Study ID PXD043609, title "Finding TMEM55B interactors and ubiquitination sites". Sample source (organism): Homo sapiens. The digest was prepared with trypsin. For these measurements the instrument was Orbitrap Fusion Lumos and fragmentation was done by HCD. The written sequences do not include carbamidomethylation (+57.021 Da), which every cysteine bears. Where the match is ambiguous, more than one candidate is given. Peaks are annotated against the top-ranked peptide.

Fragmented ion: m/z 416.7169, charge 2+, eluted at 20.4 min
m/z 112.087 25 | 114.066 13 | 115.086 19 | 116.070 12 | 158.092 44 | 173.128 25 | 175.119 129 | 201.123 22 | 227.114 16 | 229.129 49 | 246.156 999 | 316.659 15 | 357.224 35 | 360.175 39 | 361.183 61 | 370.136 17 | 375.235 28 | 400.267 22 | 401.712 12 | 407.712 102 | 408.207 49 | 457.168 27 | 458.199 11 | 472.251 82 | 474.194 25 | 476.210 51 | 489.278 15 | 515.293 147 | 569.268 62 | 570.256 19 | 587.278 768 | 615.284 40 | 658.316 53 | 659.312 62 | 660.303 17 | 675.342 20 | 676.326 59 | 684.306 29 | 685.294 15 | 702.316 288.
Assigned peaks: 246.156 = y2 | 587.278 = b5 | 175.119 = y1 | 407.712 = precursor-18^2 | 472.251 = b4 | 569.268 = b5-18 | 361.183 = y3 | 676.326 = y6 | 658.316 = b6 | 476.210 = y4 | 408.207 = precursor-17^2 | 229.129 = y2-17 | 158.092 = y1-17 | 357.224 = b3 | 173.128 = int SL-28 | 112.087 = immonium R-17 | 201.123 = int SL | 570.256 = b5-17 | 227.114 = b2-17 | 458.199 = y4-18
Best hit: RSLDDAR, probability 99%
Theoretical neutral mass: 831.4199 Da
Peptide ends: one end was not made by the enzyme
Residues the ladder does not order: S2-L3